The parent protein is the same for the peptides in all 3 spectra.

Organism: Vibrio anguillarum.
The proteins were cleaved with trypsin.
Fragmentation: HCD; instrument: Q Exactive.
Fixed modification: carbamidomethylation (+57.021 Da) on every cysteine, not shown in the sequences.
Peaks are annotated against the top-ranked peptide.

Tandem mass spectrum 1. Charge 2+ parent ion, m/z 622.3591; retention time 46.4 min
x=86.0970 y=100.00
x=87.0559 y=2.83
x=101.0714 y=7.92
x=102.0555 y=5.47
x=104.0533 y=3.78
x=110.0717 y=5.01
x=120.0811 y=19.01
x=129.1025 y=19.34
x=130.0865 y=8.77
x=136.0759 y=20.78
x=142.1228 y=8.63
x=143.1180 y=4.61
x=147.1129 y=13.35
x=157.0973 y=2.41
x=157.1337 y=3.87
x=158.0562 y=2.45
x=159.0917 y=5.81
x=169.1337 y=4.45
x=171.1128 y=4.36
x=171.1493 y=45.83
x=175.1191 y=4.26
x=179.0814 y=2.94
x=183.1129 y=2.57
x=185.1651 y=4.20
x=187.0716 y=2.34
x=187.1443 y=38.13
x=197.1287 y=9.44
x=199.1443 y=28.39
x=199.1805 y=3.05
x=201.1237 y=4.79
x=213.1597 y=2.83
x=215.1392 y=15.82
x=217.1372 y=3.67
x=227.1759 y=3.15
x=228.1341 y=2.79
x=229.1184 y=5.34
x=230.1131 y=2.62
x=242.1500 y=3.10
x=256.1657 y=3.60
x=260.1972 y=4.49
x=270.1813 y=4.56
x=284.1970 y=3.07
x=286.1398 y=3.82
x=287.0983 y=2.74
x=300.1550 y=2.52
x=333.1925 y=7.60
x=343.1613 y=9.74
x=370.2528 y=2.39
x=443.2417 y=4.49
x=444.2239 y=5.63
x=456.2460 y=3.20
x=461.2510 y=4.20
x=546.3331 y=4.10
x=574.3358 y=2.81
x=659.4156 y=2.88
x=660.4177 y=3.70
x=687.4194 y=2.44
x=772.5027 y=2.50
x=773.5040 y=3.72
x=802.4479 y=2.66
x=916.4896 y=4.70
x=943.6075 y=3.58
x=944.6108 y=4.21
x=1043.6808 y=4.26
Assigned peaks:
86.0970	immonium L/I
87.0559	immonium N
101.0714	immonium Q
129.1025	y1-H2O
130.0865	y1-NH3
147.1129	y1
159.0917	immonium W
187.1443	a2
197.1287	b2-H2O
199.1805	internal-LI-CO
201.1237	internal-DL-CO
215.1392	b2
227.1759	internal-LI
228.1341	internal-IN
229.1184	internal-DL
242.1500	internal-IQ
333.1925	y2
343.1613	internal-IND
443.2417	y3-H2O
444.2239	y3-NH3
456.2460	internal-INDL
461.2510	y3
574.3358	y4
687.4194	y5
802.4479	y6
916.4896	y7
Peptide matches:
1. ITINDLIQWK, almost certain

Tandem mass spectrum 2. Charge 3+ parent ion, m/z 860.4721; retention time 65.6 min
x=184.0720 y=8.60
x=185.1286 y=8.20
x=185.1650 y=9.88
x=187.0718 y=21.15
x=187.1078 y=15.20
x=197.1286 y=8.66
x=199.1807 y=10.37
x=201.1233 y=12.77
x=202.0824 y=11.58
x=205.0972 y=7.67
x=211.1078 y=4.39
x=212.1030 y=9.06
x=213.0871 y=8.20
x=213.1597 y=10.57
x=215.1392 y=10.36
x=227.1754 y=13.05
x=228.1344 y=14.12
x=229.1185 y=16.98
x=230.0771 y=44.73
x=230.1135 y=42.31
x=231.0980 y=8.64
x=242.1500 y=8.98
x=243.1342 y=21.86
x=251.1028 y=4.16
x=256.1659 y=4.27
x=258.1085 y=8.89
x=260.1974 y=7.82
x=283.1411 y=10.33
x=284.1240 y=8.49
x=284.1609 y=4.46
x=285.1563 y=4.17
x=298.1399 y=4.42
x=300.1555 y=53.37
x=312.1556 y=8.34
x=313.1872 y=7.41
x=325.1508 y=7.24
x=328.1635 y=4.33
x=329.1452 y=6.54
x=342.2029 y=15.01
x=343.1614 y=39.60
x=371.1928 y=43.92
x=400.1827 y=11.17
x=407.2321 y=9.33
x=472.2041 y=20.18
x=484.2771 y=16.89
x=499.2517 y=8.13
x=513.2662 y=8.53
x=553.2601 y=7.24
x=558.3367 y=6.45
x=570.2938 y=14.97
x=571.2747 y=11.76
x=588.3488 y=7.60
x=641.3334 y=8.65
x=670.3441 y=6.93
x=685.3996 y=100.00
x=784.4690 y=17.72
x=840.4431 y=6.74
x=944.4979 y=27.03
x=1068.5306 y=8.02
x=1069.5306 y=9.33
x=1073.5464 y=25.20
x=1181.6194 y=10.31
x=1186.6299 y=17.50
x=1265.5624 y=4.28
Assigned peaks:
187.0718	b2
256.1659	internal-ALA
258.1085	internal-EAG
300.1555	b3
313.1872	internal-ALQ
328.1635	internal-AGAQ
329.1452	internal-QEA
371.1928	b4
484.2771	b5
588.3488	y6
685.3996	y7
784.4690	y8
944.4979	y9
1068.5306	b11
1069.5306	b11 M+1
1073.5464	y10
1181.6194	b12
1186.6299	y11
Peptide matches:
1. DALALQEAGAQIVLLECVPASLAAR, almost certain

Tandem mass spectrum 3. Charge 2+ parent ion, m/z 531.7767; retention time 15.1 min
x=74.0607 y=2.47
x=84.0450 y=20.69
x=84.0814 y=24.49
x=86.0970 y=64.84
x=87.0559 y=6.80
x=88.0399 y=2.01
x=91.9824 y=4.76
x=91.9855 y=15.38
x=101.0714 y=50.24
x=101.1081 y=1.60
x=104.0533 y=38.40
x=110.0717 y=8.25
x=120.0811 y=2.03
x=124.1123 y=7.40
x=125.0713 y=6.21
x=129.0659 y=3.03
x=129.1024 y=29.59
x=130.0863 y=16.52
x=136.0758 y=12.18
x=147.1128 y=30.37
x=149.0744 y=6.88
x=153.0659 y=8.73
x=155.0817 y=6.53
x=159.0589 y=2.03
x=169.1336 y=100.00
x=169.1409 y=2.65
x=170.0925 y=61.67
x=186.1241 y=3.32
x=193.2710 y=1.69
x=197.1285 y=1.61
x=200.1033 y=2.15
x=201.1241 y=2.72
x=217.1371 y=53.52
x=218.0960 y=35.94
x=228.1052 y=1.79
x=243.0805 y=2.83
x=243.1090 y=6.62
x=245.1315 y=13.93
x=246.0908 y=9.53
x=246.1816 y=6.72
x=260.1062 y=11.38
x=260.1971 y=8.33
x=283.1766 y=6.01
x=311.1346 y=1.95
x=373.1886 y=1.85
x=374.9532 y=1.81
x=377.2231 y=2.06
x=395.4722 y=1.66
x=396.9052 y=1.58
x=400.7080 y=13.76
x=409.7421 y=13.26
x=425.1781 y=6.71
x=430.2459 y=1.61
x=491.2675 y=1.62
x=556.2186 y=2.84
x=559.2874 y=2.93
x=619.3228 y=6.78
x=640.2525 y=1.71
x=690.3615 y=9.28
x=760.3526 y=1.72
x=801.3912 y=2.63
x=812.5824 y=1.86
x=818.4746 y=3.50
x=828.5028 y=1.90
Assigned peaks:
84.0450	immonium Q-NH3
84.0814	immonium K-NH3
86.0970	immonium L/I
87.0559	immonium N
101.0714	immonium Q
101.1081	immonium K
104.0533	immonium M
129.1024	y1-H2O
130.0863	y1-NH3
147.1128	y1
200.1033	internal-AGA
217.1371	a2
243.1090	internal-GAN
245.1315	b2
246.1816	y2
373.1886	b3
377.2231	y3
491.2675	y4
619.3228	y6
690.3615	y7
801.3912	y8-NH3
Peptide matches:
1. LMQAGANMVK, almost certain

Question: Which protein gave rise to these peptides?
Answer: 3-methyl-2-oxobutanoate hydroxymethyltransferase (panB, A0A191W1K3).

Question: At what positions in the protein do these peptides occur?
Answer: ITINDLIQWK (4-13), LMQAGANMVK (103-112), DALALQEAGAQIVLLECVPASLAAR (166-190).

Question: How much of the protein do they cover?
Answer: Sequence coverage is 17% (45 of 264 residues).